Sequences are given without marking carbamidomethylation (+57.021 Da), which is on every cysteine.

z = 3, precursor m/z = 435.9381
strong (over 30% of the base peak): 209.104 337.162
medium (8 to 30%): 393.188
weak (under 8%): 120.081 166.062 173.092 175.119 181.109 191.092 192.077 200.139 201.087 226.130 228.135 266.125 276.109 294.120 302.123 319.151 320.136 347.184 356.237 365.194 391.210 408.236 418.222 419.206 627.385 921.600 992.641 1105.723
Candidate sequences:
1) AELAPLPVALRR (confidence 90%)
Calculated monoisotopic mass: 1304.7929 Da; Bond coverage: 5 of 11; Protein's organism: Trichoplusia ni; Observed mass: 1304.792 Da
Peak assignments: y1 +R = 175.119, y6++ = 356.237, y8 +PL = 921.600, y9 +A = 992.641, y10 +L = 1105.723, b2 +AE = 201.087, a2 = 173.092

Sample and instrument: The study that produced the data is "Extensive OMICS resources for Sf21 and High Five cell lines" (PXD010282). The study covers Spodoptera frugiperda and Trichoplusia ni. The sample: strain: High Five; material: cells; extract: tryptic peptides, high pH reversed-phase prefractionated; method: MaxQuant Andromeda peak list, HCD FTMS. The sample was digested using trypsin. Processing: isotope clusters collapsed and converted to charge 1; other peaks left as measured.